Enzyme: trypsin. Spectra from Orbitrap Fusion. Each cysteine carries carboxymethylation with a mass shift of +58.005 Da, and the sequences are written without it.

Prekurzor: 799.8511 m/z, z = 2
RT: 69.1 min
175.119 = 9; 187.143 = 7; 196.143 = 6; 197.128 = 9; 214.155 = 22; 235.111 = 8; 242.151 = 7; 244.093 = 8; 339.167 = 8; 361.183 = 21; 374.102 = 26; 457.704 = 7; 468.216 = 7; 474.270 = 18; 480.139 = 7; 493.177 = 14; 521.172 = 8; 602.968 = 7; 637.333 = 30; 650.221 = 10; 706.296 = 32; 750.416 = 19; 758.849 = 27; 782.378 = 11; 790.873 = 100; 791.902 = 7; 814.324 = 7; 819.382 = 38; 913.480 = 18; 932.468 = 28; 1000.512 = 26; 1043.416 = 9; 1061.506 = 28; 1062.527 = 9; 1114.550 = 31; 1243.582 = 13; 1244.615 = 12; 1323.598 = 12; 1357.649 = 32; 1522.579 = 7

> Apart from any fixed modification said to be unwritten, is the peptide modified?
Reportable modification: yes; oxidation on M2.

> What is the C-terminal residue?
That is arginine (R).

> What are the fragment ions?
y1+ +R 175.12 | y6+ 706.30 | y7+ +L 819.38 | y8+ +L 932.47 | y9+ +E 1061.51 | y11+ +DF 1323.60 | b3-NH3+ 374.10 | b4-NH3+ 521.17 | b5-NH3+ 650.22

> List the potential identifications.
QM[Oxidation]DFELLCQNGAR
Estimated confidence: 99%
Likely co-fragmented peptide: QLNENSYLYLGER/2 at m/z 799.89, with b2+ 242.15 | y3+ 361.18 | y4+ 474.27 | y5+ 637.33 | y6+ 750.42 | y7+ 913.48 | y8+ 1000.51 | y9+ 1114.55 | y11+ 1357.65